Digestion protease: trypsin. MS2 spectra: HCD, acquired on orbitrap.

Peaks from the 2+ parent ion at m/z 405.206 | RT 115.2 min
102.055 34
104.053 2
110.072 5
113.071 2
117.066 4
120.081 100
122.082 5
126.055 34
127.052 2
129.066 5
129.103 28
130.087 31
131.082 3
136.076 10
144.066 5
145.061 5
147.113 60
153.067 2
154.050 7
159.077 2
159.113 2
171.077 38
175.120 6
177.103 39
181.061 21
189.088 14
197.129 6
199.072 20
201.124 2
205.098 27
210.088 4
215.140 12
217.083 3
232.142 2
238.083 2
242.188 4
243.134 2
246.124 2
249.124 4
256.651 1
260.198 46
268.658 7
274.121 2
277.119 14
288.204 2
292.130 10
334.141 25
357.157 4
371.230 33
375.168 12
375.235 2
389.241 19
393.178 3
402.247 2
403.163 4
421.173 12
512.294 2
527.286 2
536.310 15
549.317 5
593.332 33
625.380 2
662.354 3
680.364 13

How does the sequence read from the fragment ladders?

The precursor is at m/z 405.206, its charge is 2+, and its neutral mass is 808.397 Da.

y ions read from the C-terminal end; the starting point is water plus a proton (19.018):
y1 147.113: +128.095 = K
y2 260.198: +113.085 = L/I
y3 389.241: +129.043 = E
y4 536.310: +147.069 = F
y5 593.332: +57.022 = G
y6 680.364: +87.032 = S
Intact peptide (MH+) less the final y ion: 129.04 = E

b series, N-terminal residue first, counted from a proton (1.007):
b2 217.083: +216.076 = a mass that would fit C + L/I, or D + T, or E + S
b4 421.173: +204.090 = a mass that would fit F + G
Taking water and the last b ion from MH+ leaves 370.22 = a gap, not read here

Peptide matched to the spectrum: ESGFEIK, computed mass 808.397 Da. The masses do not tell L from I, so that choice is not read from the ladders.

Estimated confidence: 0.99
Peak assignments:
mz,ion
120.081,Imm-F
147.113,y1
260.198,y2
177.103,int(GF-CO)
102.055,a1
371.230,y3-H2O
593.332,y5
130.087,y1-NH3
129.103,y1-H2O
205.098,int(GF)
334.141,int(GFE)
199.072,b2-H2O
389.241,y3
536.310,y4
277.119,int(FE)
189.088,a2
680.364,y6
421.173,b4
215.140,int(EI-CO)
292.130,int(SGF)
268.658,y4++
145.061,int(SG)
403.163,b4-H2O
242.188,y2-H2O
117.066,int(SG-CO)
249.124,int(FE-CO)
393.178,a4
217.083,b2
662.354,y6-H2O
243.134,int(EI)
274.121,int(SGF-H2O)
127.052,int(SG-H2O)